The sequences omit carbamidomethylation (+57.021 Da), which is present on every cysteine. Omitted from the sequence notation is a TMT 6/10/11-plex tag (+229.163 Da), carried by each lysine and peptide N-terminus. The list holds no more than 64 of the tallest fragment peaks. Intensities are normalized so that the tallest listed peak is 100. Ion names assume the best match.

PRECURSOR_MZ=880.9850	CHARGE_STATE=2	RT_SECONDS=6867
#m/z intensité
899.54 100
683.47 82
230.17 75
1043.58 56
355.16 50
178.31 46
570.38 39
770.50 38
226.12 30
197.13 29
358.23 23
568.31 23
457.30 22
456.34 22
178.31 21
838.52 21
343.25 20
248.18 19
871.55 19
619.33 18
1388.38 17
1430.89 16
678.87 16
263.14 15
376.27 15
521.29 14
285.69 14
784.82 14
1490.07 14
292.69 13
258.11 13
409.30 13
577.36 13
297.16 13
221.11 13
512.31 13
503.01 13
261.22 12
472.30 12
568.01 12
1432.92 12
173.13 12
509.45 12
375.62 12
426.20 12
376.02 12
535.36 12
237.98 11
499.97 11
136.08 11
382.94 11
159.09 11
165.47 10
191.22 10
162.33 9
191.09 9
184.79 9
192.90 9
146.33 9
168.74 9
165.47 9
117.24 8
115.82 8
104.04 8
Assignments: 358.23 (b(1) +Q), 457.30 (b(2) +V), 570.38 (b(3) +L), 683.47 (b(4) +L), 770.50 (b(5) +S), 899.54 (b(6) +E), 871.55 (a(6)), 355.16 (int EPQ), 426.20 (int PQEA), 136.08 (imm(Y)), 230.17 (whole tag)
Possible sequences:
1. QVLLSEPQEAAALY 0.35
Precursor neutral mass: 1759.955 Da

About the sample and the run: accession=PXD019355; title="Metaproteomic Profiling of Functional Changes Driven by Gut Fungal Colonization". The analysed material came from Mus musculus. Recorded for this sample: material: jejunal tissue. Enzymatic digestion was performed using trypsin. Instrument used: Orbitrap Fusion Lumos. Fragmentation used: HCD.